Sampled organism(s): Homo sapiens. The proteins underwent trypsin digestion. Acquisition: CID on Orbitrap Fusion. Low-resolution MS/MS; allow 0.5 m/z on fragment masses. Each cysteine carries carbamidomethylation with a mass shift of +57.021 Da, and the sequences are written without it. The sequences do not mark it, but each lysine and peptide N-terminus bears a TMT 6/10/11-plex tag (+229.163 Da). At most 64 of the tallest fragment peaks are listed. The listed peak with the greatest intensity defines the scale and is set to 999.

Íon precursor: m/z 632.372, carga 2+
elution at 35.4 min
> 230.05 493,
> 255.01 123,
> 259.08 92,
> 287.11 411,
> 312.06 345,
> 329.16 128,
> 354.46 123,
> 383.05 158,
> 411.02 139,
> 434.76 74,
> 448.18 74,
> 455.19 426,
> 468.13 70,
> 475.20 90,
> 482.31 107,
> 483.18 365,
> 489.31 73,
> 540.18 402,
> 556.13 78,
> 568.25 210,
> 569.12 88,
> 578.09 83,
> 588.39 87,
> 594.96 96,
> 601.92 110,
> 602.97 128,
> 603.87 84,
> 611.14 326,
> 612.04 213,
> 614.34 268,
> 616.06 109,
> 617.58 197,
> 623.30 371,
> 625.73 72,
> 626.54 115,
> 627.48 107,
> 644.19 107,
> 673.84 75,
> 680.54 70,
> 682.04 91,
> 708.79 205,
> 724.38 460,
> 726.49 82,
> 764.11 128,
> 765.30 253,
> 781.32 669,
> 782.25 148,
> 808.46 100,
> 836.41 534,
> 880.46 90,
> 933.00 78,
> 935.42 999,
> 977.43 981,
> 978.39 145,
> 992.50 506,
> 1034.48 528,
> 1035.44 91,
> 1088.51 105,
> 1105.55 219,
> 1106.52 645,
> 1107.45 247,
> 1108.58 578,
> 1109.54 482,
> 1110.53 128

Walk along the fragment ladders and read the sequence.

The precursor appears at m/z 632.372 with charge 2+; its neutral mass is 1262.729 Da.

y ions read from the C-terminal end; the starting point is water plus a proton (19.018):
y? 329.16: +310.14 = a gap, perhaps F + Y, or M(+15.99) + Y
y? 556.13: +226.97 = a gap, perhaps A + R, or L/I + N, or Q + V
y? 724.38: +168.25 = a gap, perhaps A + P
y? 781.32: +56.94 = G
y? 880.46: +99.14 = V
y? 977.43: +96.97 = P
Final y -> MH+: 286.31 = G with the terminal +229.16

b-ion series, N-terminus onward, starting at 1.007 (a proton):
b1 287.11: +286.10 = G with the terminal +229.16
b3 483.18: +196.07 = a gap, perhaps P + V
b4 540.18: +57.00 = G
b? 765.30: +225.12 = a gap, perhaps P + Q
b? 836.41: +71.11 = A
b? 935.42: +99.01 = V
b? 992.50: +57.08 = G
Going from the last b ion to the whole peptide (MH+ minus water): 253.23 = a gap, perhaps P + R

Between the cleavages of b 765.30 and y 556.13, by the precursor mass: 56.69 = G

From these steps alone: GPVG<168.25>GAVG<253.23>.

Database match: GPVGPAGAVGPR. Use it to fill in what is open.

PA accounts for the 168.25 gap (calc. 168.090).
PR accounts for the 253.23 gap (calc. 253.154).
The peptide's calculated mass is 1262.730 Da.

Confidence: 99%
Fragment annotation:
- y3, 329.16
- y6, 556.13
- y8, 724.38
- y9, 781.32
- y10, 880.46
- y11, 977.43
- y11++, 489.31
- b1, 287.11
- b3, 483.18
- b4, 540.18
- b7, 765.30
- b8, 836.41
- b9, 935.42
- b10, 992.50
- y2-NH3, 255.01
- y3-NH3, 312.06
- a1, 259.08
- a3, 455.19
- parent-H2O++, 623.30
- y9 13C, 782.25
- y11 13C, 978.39